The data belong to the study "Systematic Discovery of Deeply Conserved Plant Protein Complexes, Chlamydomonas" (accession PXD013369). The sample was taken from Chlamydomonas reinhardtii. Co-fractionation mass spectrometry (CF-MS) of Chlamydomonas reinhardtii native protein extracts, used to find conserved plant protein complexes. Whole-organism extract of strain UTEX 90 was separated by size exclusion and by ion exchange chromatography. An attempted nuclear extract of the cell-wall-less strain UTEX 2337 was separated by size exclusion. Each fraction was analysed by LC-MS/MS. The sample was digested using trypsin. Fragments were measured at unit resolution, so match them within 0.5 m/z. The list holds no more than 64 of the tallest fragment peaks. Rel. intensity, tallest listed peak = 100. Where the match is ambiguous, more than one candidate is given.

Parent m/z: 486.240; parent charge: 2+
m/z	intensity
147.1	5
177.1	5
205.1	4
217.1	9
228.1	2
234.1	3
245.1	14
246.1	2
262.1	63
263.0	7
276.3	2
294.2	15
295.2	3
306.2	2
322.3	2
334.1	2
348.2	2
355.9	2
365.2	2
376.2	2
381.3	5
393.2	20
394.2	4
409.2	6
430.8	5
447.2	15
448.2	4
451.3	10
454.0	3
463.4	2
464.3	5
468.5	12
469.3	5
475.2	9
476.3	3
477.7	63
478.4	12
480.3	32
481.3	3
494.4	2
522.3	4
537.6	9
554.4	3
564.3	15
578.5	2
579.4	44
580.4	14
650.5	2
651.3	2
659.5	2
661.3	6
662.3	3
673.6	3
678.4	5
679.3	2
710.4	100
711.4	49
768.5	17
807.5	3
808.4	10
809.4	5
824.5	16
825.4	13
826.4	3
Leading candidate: FNMVWFK
Match probability: 99%
Modifications: none; Chemical formula: C49H66N10O9S; Monoisotopic mass: 970.4735 Da; Bond coverage: 6 of 6; Observed mass: 970.465 Da; Order taken from the database: none
Fragment assignments: 710.4 is y5; 477.7 is precursor-H2O^2; 262.1 is b2; 711.4 is y5 13C; 579.4 is y4; 480.3 is y3; 393.2 is b3; 824.5 is y6; 294.2 is y2; 245.1 is b2-NH3; 580.4 is y4 13C; 825.4 is b6; 808.4 is b6-NH3; 475.2 is b4-NH3; 661.3 is b5-NH3; 678.4 is b5; 464.3 is a4; 809.4 is b6-NH3 13C; 147.1 is y1; 394.2 is b3 13C; 234.1 is a2; 826.4 is b6 13C; 476.3 is b4-NH3 13C; 481.3 is y3 13C; 662.3 is b5-NH3 13C; 376.2 is b3-NH3; 365.2 is a3; 679.3 is b5 13C